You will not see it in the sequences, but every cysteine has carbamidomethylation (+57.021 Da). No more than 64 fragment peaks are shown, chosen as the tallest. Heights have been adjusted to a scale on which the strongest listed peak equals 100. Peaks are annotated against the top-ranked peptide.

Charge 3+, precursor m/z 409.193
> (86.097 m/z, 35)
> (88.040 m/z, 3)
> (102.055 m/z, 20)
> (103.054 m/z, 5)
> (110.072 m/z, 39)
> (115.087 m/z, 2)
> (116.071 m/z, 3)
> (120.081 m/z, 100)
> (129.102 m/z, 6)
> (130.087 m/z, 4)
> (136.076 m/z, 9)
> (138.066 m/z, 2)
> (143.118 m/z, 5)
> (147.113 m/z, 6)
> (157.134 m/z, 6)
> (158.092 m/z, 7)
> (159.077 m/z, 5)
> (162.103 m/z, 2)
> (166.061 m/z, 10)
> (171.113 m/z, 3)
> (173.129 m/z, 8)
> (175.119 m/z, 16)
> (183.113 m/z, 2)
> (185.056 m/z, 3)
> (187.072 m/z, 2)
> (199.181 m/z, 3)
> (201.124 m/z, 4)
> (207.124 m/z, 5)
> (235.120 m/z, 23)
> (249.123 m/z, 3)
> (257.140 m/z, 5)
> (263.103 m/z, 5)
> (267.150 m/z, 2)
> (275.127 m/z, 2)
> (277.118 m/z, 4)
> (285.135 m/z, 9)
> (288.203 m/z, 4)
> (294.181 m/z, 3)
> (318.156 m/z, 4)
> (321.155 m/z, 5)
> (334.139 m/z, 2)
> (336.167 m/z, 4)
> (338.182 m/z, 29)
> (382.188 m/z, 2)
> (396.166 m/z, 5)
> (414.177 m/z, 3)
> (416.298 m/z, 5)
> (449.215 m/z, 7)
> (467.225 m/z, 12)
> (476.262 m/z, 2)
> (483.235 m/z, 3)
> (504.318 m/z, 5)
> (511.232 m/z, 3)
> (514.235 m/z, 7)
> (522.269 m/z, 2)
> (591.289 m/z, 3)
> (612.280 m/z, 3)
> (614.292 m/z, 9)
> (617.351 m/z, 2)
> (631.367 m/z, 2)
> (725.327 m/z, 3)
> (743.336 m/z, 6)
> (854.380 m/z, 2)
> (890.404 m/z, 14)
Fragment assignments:
* 175.119 = y1 +R
* 338.182 = y2 +Y
* 467.225 = y3 +E
* 614.292 = y4 +F
* 743.336 = y5 +E
* 890.404 = y6 +F
* 514.235 = y7++ +H
* 336.167 = b3 +TPH
* 483.235 = b4 +F
* 612.280 = b5 +E
* 158.092 = y1-NH3
* 321.155 = y2-NH3
* 449.215 = y3-H2O
* 725.327 = y5-H2O
* 318.156 = b3-H2O
* 171.113 = a2
* 207.124 = PH-CO internal
* 235.120 = PH internal
* 249.123 = FE-CO internal
* 257.140 = HF-CO internal
* 277.118 = FE internal
* 285.135 = HF internal
* 382.188 = PHF internal
* 396.166 = HFE-H2O internal
* 414.177 = HFE internal
* 511.232 = PHFE internal
* 102.055 = imm(E)
* 110.072 = imm(H)
* 120.081 = imm(F)
* 136.076 = imm(Y)
Peptide call: TPHFEFEYR, probability 99%
Mods: none; Calculated mass: 1224.5564 Da; Intensity explained: 70%; Bond coverage: 7 of 8; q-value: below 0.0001

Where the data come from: The runs appear to be proteomic (1 µg total) injections of what may be sand samples, possibly extracted with acetic acid. They fall into two groups (e1 and e2) with three runs each. The peptides come from proteins digested with trypsin. Peptide fragmentation: HCD.